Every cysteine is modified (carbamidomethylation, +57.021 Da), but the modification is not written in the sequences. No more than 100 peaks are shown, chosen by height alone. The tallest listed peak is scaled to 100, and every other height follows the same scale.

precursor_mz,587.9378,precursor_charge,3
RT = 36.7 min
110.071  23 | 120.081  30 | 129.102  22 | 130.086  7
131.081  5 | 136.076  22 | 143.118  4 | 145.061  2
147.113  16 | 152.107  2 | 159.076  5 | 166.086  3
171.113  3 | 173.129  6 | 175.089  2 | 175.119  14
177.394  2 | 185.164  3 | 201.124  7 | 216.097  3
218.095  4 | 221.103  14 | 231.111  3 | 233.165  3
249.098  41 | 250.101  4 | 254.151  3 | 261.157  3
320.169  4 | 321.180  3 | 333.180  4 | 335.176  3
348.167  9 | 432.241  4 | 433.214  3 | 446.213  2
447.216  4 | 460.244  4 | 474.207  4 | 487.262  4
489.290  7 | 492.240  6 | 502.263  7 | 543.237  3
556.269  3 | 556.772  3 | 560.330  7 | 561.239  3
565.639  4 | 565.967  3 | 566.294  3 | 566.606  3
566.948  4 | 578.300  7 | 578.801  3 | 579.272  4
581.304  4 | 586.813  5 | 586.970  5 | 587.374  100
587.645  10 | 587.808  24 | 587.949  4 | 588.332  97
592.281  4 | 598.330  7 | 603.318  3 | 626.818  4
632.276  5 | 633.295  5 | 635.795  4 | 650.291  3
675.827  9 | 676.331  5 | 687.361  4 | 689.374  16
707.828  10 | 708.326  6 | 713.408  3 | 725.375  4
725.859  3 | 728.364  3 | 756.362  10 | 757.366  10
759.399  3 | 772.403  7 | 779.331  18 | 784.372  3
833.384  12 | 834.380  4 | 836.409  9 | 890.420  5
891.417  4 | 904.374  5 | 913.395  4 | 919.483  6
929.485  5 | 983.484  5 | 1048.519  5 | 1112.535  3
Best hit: [-17.0265]-QHVGSSAEFM[+15.9949]EAWRK (99%)
Molecular formula: C77H112N22O24S; Matched intensity: 39%; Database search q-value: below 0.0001; Neutral mass: 1760.792 Da
Peak annotations: immonium H (110.07), immonium F (120.08), y1-H2O+ (129.10), y1-NH3+ (130.09), internal-SA-CO (131.08), internal-GS (145.06), y1+ (147.11), internal-SA (159.08), a2+ (221.10), b2+ (249.10), b2+ M+1 (250.10), a3+ (320.17), b3+ (348.17), y7-CH4SO++ (460.24), b5-H2O+ (474.21), y3+ (489.29), y7++ (492.24), y8++ (556.77), y4+ (560.33), b6-H2O+ (561.24), precursor-CH4SO+++ (566.61), y9++ (592.28), b7-H2O+ (632.28), y10++ (635.80), b7+ (650.29), y12-CH4SO++ (675.83), y12-CH4SO++ M+1 (676.33), y5+ (689.37), y12++ (707.83), y12++ M+1 (708.33), b8+ (779.33), y6+ (836.41), y7-CH4SO+ (919.48), y7+ (983.48), y8-CH4SO+ (1048.52), y8+ (1112.54)

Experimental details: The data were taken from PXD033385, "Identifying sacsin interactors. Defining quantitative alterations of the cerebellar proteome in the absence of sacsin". The study's record names Homo sapiens and Mus musculus. Sample conditions: strain: C57BL/6; material: cerebellum; genotype: Sacs knockout; extract: whole tissue lysate (8 M urea); method: Orbitrap Exploris 480. Protease used: trypsin. Precursors were fragmented using HCD.